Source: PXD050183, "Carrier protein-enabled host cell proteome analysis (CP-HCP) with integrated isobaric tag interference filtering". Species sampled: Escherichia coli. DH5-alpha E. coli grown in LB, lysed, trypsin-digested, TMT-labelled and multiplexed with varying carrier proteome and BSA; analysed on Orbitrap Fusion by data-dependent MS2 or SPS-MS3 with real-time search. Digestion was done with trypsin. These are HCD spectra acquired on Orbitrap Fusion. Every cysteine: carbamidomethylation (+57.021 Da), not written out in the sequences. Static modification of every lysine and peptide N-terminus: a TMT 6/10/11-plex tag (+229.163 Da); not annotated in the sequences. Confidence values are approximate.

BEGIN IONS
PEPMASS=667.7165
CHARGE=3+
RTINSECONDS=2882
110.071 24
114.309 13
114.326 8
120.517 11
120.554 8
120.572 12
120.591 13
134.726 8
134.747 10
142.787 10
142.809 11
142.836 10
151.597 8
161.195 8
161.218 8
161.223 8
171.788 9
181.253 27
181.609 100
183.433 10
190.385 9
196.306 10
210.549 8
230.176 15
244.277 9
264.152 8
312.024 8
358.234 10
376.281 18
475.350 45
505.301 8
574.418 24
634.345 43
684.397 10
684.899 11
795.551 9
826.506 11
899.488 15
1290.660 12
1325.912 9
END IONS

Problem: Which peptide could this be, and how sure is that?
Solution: QFEPPALYDHVVK (high)

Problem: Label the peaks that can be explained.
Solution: {"110.071": "immonium H", "358.234": "b1", "376.281": "y1", "475.350": "y2", "505.301": "b2", "574.418": "y3", "634.345": "b3", "684.397": "y10^2", "684.899": "y10^2 isotope", "826.506": "y5", "899.488": "b6", "1290.660": "b9"}

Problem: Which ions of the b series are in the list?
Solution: b1, b2, b3, b6 and b9.

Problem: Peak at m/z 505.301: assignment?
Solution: That's b2 at m/z 505.301, in other words the first 2 residues (QF), charge 1+.